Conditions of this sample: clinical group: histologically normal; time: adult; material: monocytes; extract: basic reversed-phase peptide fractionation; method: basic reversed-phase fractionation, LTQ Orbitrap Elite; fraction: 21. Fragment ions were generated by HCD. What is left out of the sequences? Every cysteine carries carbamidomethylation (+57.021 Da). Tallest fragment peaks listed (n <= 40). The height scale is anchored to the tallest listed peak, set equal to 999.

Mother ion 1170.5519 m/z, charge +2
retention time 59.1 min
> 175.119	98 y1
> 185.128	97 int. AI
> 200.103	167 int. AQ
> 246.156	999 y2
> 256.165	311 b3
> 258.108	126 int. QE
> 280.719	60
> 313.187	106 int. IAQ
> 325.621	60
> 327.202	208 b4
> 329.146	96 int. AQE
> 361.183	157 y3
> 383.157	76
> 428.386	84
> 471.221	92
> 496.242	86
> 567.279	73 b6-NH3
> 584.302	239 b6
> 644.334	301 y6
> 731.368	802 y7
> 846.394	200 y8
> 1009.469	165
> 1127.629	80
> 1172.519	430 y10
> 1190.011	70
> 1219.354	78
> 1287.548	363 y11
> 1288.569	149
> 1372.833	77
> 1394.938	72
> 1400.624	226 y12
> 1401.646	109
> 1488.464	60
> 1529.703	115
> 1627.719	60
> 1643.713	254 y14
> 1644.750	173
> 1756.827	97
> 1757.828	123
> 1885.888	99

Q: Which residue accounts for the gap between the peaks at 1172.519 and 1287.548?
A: Delta = 115.029; match: aspartate (D) (residue mass 115.027).

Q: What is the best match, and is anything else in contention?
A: AAIAQELNELDYYDSPSVN(deam)AR - firm, 99%

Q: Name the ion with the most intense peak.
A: The signal at m/z 246.156 is annotated y2: the last 2 residues (AR), charge 1+.

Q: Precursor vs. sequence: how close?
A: A theoretical m/z of 1170.5531 puts the error at -1.1 ppm.

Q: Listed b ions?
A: b3, b4 and b6.

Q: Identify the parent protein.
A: Alpha-actinin-1 (ACTN1, P12814), residues 455 to 475.